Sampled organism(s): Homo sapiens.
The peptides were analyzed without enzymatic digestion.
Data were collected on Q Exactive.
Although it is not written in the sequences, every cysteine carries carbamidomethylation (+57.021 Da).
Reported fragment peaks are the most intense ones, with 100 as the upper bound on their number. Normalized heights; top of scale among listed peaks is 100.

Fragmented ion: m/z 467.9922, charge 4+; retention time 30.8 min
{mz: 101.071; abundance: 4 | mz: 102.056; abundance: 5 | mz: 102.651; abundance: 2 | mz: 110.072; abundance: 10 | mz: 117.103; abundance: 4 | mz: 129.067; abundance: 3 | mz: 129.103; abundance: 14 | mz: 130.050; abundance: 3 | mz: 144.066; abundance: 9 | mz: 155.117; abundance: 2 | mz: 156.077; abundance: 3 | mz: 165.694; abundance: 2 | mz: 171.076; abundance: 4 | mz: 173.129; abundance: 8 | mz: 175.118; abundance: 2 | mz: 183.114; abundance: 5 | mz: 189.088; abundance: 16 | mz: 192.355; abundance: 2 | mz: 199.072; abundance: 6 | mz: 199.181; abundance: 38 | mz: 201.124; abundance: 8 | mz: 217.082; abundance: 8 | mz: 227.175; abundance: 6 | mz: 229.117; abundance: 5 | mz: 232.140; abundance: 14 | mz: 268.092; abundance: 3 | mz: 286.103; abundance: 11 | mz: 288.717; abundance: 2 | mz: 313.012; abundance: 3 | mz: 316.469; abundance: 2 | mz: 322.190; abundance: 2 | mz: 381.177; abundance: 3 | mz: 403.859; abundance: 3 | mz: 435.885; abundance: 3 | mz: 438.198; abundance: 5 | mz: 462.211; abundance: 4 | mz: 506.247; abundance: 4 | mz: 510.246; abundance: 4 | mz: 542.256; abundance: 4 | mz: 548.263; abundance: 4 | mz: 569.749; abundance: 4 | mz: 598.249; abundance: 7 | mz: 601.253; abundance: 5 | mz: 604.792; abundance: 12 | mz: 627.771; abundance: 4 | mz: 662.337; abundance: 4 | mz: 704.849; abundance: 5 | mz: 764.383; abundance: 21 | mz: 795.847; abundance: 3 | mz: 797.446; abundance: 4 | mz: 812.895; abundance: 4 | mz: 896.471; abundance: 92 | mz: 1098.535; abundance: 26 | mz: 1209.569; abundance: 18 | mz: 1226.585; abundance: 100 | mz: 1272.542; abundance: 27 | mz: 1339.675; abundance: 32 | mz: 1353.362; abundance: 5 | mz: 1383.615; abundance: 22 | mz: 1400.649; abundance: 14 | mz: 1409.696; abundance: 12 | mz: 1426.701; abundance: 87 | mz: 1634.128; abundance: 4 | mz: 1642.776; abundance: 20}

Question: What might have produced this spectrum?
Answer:
  LLDTSIQSDHREIEGR (99%)

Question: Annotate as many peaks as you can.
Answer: 101.071: imm(Q), 102.056: imm(E), 110.072: imm(H), 171.076: TS-H2O internal, 173.129: SI-CO internal, 175.118: y1, 183.114: SI-H2O internal, 189.088: TS internal, 199.072: DT-H2O internal, 199.181: a2, 201.124: SI internal, 217.082: DT internal, 227.175: b2, 229.117: LD internal, 232.140: y2, 506.247: y8 2+, 548.263: y14 3+, 604.792: y10-H2O 2+, 704.849: y12-H2O 2+, 764.383: y13 2+, 812.895: y14-H2O 2+, 896.471: y7, 1098.535: y9, 1209.569: y10-NH3, 1226.585: y10, 1339.675: y11, 1426.701: y12, 1642.776: y14

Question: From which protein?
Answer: Proprotein convertase subtilisin/kexin type 9 (PCSK9, Q8NBP7), residues 184 to 199.

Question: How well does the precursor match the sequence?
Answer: Compared with the calculated m/z (467.9920), the error amounts to +0.5 ppm.

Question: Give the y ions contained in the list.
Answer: y1, y2, y7, y8, y9, y10, y11, y12, y13 and y14.

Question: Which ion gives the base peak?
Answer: Peak m/z 1226.585 -> y10: the last 10 residues (QSDHREIEGR), charge 1+.